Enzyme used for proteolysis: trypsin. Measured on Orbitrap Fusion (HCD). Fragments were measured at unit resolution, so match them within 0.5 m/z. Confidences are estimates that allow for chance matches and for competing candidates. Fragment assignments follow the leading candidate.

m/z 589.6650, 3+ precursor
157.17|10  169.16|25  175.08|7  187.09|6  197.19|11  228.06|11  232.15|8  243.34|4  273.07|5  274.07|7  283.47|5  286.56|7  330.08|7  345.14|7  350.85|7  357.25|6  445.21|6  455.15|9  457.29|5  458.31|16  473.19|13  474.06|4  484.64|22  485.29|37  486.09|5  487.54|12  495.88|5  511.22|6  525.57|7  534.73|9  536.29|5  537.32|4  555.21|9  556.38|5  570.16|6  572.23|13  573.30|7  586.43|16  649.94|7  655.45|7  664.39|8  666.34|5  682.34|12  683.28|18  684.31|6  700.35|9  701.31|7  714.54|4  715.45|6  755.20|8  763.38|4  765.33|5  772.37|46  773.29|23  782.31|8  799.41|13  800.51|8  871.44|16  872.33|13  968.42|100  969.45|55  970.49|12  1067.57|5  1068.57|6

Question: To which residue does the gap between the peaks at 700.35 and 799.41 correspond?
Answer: With a residue mass of 99.07, valine (V) matches the gap of 99.06.

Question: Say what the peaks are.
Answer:
* 232.15 = y2 +GR
* 345.14 = y3 +L
* 458.31 = y4 +L
* 586.43 = y5 +Q
* 715.45 = y6 +E
* 772.37 = y7 +G
* 871.44 = y8 +V
* 968.42 = y9 +P
* 484.64 = y9++
* 1067.57 = y10 +V
* 534.73 = y10++
* 473.19 = b5
* 572.23 = b6 +V
* 700.35 = b7 +Q
* 799.41 = b8 +V
* 655.45 = b13++
* 455.15 = b5-H2O
* 555.21 = b6-NH3
* 682.34 = b7-H2O
* 683.28 = b7-NH3
* 445.21 = a5
* 474.06 = b5 13C
* 556.38 = b6-NH3 13C
* 684.31 = b7-NH3 13C
* 773.29 = y7 13C
* 800.51 = b8 13C
* 969.45 = y9 13C

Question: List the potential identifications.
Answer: TTGNVVQVPVGEQLLGR, secure

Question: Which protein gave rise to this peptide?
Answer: ATP synthase subunit alpha (atpA, D6GTQ8), residues 90 to 106.

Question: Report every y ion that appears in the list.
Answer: y2, y3, y4, y5, y6, y7, y8, y9 and y10.

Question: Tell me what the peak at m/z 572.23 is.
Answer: Peak at m/z 572.23, assigned b6: the first 6 residues (TTGNVV), charge 1+.

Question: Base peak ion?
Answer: m/z 968.42 is due to y9, that is, the last 9 residues (PVGEQLLGR), charge 1+.